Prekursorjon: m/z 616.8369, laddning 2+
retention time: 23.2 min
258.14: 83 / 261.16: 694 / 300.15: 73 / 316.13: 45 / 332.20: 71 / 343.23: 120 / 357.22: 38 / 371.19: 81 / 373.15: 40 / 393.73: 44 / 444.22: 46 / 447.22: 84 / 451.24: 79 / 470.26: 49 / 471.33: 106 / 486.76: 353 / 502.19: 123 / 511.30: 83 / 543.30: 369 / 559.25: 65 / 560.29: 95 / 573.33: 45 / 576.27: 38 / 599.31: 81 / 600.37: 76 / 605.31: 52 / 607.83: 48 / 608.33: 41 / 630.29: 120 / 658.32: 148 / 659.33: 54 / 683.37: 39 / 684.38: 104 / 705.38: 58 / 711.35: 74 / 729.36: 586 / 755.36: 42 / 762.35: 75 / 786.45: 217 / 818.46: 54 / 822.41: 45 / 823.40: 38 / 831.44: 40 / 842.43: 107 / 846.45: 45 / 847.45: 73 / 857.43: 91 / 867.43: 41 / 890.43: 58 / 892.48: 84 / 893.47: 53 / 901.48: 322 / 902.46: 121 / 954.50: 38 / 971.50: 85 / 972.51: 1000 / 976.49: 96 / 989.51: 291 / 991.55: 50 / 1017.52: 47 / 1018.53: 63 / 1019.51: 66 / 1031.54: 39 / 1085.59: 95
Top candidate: FLADWEKVPK
Estimated probability: 0.99
Elemental formula: C60H89N13O15
Monoisotopic mass: 1231.6601 Da
Precursor mass error: -0.7 ppm
Protein: Probable transaldolase (tal, Q1CZW4)
Location: 206-215
Protein's organism: Myxococcus xanthus
Stretches of unproven order: P9-K10
Marked peaks:
| m/z | ion |
|---|---|
| 258.14 | int EK |
| 261.16 | b2 |
| 300.15 | int LAD |
| 316.13 | int WE |
| 332.20 | b3 |
| 343.23 | y3 |
| 373.15 | int ADW |
| 393.73 | y6++ |
| 447.22 | b4 |
| 451.24 | y7++ |
| 471.33 | y4 |
| 486.76 | y8++ |
| 502.19 | int ADWE |
| 543.30 | y9++ |
| 559.25 | int DWEK |
| 600.37 | y5 |
| 607.83 | prec-H2O++ |
| 608.33 | prec-NH3++ |
| 762.35 | b6 |
| 786.45 | y6 |
| 890.43 | b7 |
| 901.48 | y7 |
| 954.50 | y8-H2O |
| 971.50 | b8-H2O |
| 972.51 | y8 |
| 989.51 | b8 |
| 1085.59 | y9 |

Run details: The sample is from Myxococcus xanthus. Conditions of this sample: material: cells; treatment: biotin 100 µM and cephalexin 35 µg/ml; time: 4 h; medium: 1% CTT liquid medium; extract: streptavidin enrichment of biotinylated proteins, on-bead tryptic digest. The digestion used trypsin. Fragmentation by HCD; spectra measured on Orbitrap Exploris 480.